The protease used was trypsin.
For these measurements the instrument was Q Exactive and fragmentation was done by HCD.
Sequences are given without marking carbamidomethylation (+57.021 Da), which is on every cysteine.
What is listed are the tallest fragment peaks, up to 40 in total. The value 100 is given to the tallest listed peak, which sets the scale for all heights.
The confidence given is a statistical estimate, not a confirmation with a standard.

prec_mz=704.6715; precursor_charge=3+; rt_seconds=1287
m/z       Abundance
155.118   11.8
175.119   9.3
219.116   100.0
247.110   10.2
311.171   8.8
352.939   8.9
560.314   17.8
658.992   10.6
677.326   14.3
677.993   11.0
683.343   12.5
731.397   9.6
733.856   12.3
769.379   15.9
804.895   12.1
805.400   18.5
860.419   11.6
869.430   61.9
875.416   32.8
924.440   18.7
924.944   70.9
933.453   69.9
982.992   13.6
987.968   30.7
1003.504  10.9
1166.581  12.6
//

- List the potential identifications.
  M(ox)VQEAEK(gg)YKAEDEKQR, probability 0.98

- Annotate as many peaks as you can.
  y(1) +R (175.12); y(4) +EKQ (560.31); y(7) +AED (875.42); y(8) +K (1003.50); y(9) +Y (1166.58); y(11)^2 +EK(gg) (769.38); y(12)^2 +A (804.90); y(13)^2 +E (869.43); y(14)^2 +Q (933.45); y(15)^2 +V (982.99); b(2) +M(ox)V (247.11); y(13)-18^2 (860.42); y(14)-18^2 (924.44); y(14)-17^2 (924.94); b(3)-64 (311.17); a(2) (219.12); parent-64^3 (683.34); y(12)^2+i (805.40)

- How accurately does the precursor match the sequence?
  Since the calculated m/z is 704.6724, the error works out to -1.3 ppm.

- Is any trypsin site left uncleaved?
  2 skipped, after K9 and K14.

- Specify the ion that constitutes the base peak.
  It is a(2) at m/z 219.116: the first 2 residues (MV), charge 1+, minus CO.

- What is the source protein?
  Heat shock cognate 71 kDa protein (Hspa8, P63017), residues 518 to 533.